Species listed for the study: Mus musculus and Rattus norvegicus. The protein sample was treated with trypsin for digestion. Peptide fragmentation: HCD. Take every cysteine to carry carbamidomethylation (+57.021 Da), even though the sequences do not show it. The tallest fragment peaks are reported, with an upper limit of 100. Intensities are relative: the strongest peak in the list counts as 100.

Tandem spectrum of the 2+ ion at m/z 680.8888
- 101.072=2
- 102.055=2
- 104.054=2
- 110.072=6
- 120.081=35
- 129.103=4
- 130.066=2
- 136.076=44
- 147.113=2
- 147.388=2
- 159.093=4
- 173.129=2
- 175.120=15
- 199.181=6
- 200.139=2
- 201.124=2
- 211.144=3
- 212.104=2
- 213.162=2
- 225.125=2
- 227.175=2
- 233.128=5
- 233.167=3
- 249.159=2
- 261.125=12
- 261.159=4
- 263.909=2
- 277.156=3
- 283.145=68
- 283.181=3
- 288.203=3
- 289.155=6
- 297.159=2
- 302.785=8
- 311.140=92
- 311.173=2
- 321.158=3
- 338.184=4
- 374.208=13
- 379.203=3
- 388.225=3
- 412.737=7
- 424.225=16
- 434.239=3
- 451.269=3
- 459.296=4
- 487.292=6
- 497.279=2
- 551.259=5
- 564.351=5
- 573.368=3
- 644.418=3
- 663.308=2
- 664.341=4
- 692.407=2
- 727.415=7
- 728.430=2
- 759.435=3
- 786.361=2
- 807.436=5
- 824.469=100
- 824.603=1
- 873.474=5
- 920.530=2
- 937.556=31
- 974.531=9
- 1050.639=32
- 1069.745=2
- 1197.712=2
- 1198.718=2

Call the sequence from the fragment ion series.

The uncharged mass of the precursor at m/z 680.8888 (2+) is 1359.763 Da.

y series | from C-terminus | start H2O + H+ (19.018):
y1 175.120: +156.102 = R
y2 338.184: +163.064 = Y
y3 451.269: +113.085 = L/I
y4 564.351: +113.082 = L/I
y5 727.415: +163.064 = Y
y6 824.469: +97.054 = P
y7 937.556: +113.087 = L/I
y8 1050.639: +113.083 = L/I
y9 1197.712: +147.073 = F
From the final y ion to the full peptide (MH+): 163.06 = Y

In the b series, reading runs from the N-terminus and begins at a proton (1.007):
b2 311.140: +310.133 = a mass that would fit F + Y
b3 424.225: +113.085 = L/I

It matches YFILPYIIYR, which is 1359.759 Da by calculation. These steps cannot tell L from I.

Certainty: very strong
Peak annotations:
ion	m/z
y(6)+	824.469
b(2)+	311.140
a(2)+	283.145
immonium Y	136.076
immonium F	120.081
y(8)+	1050.639
y(7)+	937.556
b(3)+	424.225
y(1)+	175.120
int. LPY	374.208
int. PY	261.125
y(5)+	727.415
y(6)++	412.737
int. ILPY	487.292
int. IL-CO	199.181
y(4)+	564.351
int. PY-CO	233.128
y(6)-NH3+	807.436
int. FI	261.159
y(2)+	338.184
y(3)+	451.269
int. FI-CO	233.167
y(2)-NH3+	321.158
y(3)-NH3+	434.239
int. LP	211.144
int. YI	277.156
int. YI-CO	249.159
int. IL	227.175
y(9)+ isotope	1198.718
y(7)-NH3+	920.530
y(9)+	1197.712